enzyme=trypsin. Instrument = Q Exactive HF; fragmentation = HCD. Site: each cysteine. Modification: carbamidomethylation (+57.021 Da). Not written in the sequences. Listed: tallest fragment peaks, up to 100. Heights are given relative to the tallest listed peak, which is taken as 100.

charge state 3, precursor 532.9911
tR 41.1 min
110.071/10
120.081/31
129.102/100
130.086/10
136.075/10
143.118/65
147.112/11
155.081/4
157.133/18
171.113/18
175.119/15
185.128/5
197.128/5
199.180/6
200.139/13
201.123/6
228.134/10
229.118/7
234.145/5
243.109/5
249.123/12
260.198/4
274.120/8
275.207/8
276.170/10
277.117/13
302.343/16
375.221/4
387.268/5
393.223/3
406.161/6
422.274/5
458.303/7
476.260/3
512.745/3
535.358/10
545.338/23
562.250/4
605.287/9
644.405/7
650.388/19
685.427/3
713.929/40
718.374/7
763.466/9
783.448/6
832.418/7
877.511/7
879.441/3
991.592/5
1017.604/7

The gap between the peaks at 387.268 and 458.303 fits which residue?
Taking the difference yields 71.035, in agreement with alanine (A), residue mass 71.037.

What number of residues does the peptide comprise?
A total of 15 residues.

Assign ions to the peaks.
136.08 [Y immonium], 143.12 [a2], 171.11 [b2], 175.12 [y1], 200.14 [a3], 228.13 [b3], 387.27 [y3], 458.30 [y4], 545.34 [y5], 644.41 [y6], 685.43 [y12^2], 713.93 [y13^2], 763.47 [y14^2], 1017.60 [y9]

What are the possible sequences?
AVGPVRPYIVSAIVR
ID confidence: almost certain, 99%